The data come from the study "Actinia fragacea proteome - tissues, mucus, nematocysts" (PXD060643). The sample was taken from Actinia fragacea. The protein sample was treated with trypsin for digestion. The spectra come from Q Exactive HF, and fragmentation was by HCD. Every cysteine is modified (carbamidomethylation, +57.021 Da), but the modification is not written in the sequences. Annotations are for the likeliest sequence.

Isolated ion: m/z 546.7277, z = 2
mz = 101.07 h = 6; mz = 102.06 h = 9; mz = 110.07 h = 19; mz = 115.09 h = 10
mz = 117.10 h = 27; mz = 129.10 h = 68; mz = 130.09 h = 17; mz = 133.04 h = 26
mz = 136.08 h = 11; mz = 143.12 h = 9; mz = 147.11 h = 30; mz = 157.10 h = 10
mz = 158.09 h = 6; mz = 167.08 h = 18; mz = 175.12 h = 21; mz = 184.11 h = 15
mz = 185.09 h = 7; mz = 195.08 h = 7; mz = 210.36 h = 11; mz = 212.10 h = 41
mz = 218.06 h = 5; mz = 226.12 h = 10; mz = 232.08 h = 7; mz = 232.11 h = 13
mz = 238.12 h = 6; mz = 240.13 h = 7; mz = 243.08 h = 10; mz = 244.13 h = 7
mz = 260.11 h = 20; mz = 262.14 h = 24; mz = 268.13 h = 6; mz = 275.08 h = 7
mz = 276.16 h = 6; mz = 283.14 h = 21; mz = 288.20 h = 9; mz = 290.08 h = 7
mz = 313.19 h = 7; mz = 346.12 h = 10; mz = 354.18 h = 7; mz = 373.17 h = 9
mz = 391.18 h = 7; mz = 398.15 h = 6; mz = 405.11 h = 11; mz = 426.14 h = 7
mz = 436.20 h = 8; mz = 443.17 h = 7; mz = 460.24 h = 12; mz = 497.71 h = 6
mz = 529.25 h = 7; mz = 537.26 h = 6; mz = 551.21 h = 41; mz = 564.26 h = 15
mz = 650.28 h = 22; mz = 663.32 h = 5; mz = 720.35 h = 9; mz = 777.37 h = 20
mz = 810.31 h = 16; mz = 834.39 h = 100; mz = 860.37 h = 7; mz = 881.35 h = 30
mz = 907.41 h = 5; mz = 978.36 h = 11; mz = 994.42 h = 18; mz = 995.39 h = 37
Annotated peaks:
y1 147.11
y2 262.14
y3 391.18
y4 551.21
y5 650.28
y6 810.31
y7 881.35
y8 995.39
b2 212.10
b3 283.14
b4 443.17
y1-H2O 129.10
y1-NH3 130.09
y2-H2O 244.13
y3-H2O 373.17
y8-NH3 978.36
b2-NH3 195.08
b4-NH3 426.14
a2 184.11
int. NAC 346.12
int. CED 405.11
imm E 102.06
imm C(cam) 133.04
First choice: PNACVCEDK
Match confidence: 99%
Also possible: none close
Elemental formula: C42H69N13O17S2
Theoretical neutral mass: 1091.4376 Da
Precursor mass error: +3.0 ppm
Share of listed intensity explained: 48%
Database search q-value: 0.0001